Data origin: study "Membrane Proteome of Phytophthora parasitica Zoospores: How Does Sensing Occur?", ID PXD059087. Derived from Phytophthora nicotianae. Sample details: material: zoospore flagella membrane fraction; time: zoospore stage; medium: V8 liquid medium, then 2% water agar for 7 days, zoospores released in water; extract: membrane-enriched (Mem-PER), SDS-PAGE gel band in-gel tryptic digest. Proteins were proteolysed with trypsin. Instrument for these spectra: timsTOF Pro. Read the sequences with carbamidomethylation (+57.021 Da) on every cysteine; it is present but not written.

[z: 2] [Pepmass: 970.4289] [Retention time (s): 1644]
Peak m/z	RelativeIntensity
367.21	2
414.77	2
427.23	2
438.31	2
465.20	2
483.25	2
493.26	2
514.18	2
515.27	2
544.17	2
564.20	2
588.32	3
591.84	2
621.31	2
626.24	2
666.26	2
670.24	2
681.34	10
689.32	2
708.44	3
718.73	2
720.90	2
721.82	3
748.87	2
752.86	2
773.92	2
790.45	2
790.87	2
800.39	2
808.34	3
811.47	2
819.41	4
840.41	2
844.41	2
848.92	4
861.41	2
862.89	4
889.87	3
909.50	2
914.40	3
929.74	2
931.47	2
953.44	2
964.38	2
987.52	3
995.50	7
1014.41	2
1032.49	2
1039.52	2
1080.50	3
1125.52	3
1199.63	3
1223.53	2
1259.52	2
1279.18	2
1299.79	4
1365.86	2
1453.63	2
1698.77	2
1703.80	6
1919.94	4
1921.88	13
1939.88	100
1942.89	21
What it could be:
#1 AFYDEDGFSGAVTSSSTAK 60%
Matched peaks: [(493.26, "y_5"), (626.24, "b_5"), (681.34, "y_7"), (995.50, "y_11"), (1259.52, "b_12")]